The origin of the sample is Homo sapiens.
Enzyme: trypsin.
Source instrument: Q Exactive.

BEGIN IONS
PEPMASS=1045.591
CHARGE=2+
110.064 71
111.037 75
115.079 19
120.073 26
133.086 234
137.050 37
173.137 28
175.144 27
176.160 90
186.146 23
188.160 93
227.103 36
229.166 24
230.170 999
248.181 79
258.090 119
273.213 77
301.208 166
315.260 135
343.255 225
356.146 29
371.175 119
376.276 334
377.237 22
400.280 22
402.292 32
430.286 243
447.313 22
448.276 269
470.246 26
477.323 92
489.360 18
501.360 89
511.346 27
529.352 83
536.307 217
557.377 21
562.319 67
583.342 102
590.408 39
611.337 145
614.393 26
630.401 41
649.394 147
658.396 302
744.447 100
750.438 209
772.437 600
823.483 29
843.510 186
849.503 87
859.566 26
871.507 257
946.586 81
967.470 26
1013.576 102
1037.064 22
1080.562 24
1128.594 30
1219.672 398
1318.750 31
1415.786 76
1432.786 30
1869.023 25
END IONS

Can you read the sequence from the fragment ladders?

Precursor m/z 1045.591 at 2+ works out to 2089.167 Da neutral mass.

We read the y series from the C-terminus, starting from water plus a proton (19.018):
y1 376.276: +357.258 = K(+229.16)
y2 536.307: +160.031 = C(+57.02)
y3 649.394: +113.087 = L/I
y4 750.438: +101.044 = T
y5 849.503: +99.065 = V
y 1219.672: +370.169 = a gap, not read here
y 1318.750: +99.078 = V
y 1432.786: +114.036 = N
Step from the last y ion to MH+: 657.39 = a gap, not read here

b series, N-terminal residue first, counted from a proton (1.007):
b1 343.255: +342.248 = L/I with the terminal +229.16
b2 430.286: +87.031 = S
b3 529.352: +99.066 = V
b4 658.396: +129.044 = E
b5 772.437: +114.041 = N
b6 871.507: +99.070 = V
b8 1128.594: +257.087 = possibly C(+57.02) + P, or E + Q (order not shown)

Given the precursor mass, the b ion at 1128.594 and the y ion at 849.503 break bonds that are 113.08 apart: L/I

The steps fix (+229.16)-LSVENV{257.087}LVTLC(+57.02)K(+229.16), where a mass stands for residues that they leave open. Each L may be isoleucine.

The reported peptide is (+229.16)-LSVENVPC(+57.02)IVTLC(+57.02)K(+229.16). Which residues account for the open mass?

The gap of 257.087 is PC(+57.02), calculated 257.083.
The whole peptide comes to 2089.168 Da, against 2089.167 measured.

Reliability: 0.99
Marked peaks: 230.170 = intact tag, 258.090 = internal-PC(+57.02), 315.260 = a1, 343.255 = b1, 371.175 = internal-PC(+57.02)I, 376.276 = y1, 402.292 = a2, 430.286 = b2, 470.246 = internal-VPC(+57.02)I, 501.360 = a3, 511.346 = b3-H2O, 529.352 = b3, 536.307 = y2, 630.401 = a4, 649.394 = y3, 658.396 = b4, 744.447 = a5, 750.438 = y4, 772.437 = b5, 843.510 = a6, 849.503 = y5, 871.507 = b6, 1128.594 = b8, 1219.672 = y8, 1318.750 = y9, 1432.786 = y10